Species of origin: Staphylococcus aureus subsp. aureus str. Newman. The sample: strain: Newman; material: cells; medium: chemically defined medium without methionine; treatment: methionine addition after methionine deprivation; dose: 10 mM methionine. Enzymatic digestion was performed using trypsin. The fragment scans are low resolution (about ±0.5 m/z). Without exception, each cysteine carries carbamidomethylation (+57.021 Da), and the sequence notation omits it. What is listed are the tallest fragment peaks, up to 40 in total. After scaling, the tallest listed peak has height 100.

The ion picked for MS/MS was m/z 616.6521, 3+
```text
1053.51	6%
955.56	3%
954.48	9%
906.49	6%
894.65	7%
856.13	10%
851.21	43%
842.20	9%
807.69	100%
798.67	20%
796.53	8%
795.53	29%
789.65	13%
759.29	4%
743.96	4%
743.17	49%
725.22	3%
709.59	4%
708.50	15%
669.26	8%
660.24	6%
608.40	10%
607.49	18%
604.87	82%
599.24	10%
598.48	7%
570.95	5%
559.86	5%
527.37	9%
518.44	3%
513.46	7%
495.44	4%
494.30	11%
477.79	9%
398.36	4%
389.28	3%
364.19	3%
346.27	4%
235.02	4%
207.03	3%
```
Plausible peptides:
1) FSEFEKGEVSTLFTVK [high, 99%]
Mods: none; Formula: C86H130N18O27; Monoisotopic mass: 1846.9353 Da; Mass error: -0.4 ppm; Bond coverage: 9 of 15; Taxon: Staphylococcus aureus; Observed mass: 1846.934 Da
Ion assignments:
| m/z | ion |
|---|---|
| 346.27 | b3-H2O |
| 364.19 | b3 |
| 398.36 | y7^2+ |
| 477.79 | b8^2+ |
| 494.30 | y4 |
| 495.44 | y4 13C |
| 518.44 | b9-H2O^2+ |
| 527.37 | b9^2+ |
| 570.95 | b10^2+ |
| 604.87 | y11^2+ |
| 607.49 | y5 |
| 608.40 | y5 13C |
| 708.50 | y6 |
| 709.59 | y6 13C |
| 743.17 | y13^2+ |
| 795.53 | y7 |
| 796.53 | y7 13C |
| 798.67 | y14-H2O^2+ |
| 807.69 | y14^2+ |
| 851.21 | y15^2+ |
| 894.65 | y8 |
| 954.48 | b8 |
| 955.56 | b8 13C |
| 1053.51 | b9 |